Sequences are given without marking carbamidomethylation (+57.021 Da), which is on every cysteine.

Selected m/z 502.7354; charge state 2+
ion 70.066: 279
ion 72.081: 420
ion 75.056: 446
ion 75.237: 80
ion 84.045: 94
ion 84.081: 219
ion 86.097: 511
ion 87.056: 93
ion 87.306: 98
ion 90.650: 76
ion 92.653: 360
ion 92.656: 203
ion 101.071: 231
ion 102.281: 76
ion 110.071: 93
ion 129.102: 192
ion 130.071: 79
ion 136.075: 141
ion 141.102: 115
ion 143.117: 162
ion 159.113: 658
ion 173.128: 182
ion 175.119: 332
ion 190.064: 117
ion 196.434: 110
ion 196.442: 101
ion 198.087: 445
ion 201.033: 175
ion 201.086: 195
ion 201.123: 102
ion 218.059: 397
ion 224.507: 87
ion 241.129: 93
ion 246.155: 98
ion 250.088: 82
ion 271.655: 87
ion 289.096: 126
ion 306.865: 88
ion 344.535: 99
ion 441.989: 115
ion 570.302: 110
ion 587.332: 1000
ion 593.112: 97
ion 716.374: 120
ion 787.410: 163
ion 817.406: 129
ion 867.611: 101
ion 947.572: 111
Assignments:
ion	m/z
y5	587.332
imm L/I	86.097
b2	218.059
y1	175.119
imm P	70.066
y7	787.410
b3	289.096
y6	716.374
a2	190.064
y5-NH3	570.302
y2	246.155
imm E-H2O	84.045
Peptide call: GCAEPMIAR
Confidence: 99%
Modified residues: only the fixed ones
Molecular formula: C40H69N13O13S2
Precursor mass error: -1.7 ppm
Cleavages seen: 5 of 8
Source protein: Inosine-uridine preferring nucleoside hydrolase-like (LOC115576895, A0A671UFI0)
Position in protein: 224-232

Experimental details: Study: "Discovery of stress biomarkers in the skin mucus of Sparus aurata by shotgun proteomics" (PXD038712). Sample source (organism): Sparus aurata. Skin mucus diluted, solubilised with DTT/EDTA buffer, cleaned up with a 2D clean-up kit, SP3 preparation, trypsin/LysC digestion; nanoLC C18 (50 cm) on Q Exactive, positive DDA top-10 HCD. Sample details: material: skin mucus; treatment: hypoxia. Protein digestion was performed with trypsin. Data acquired on Q Exactive.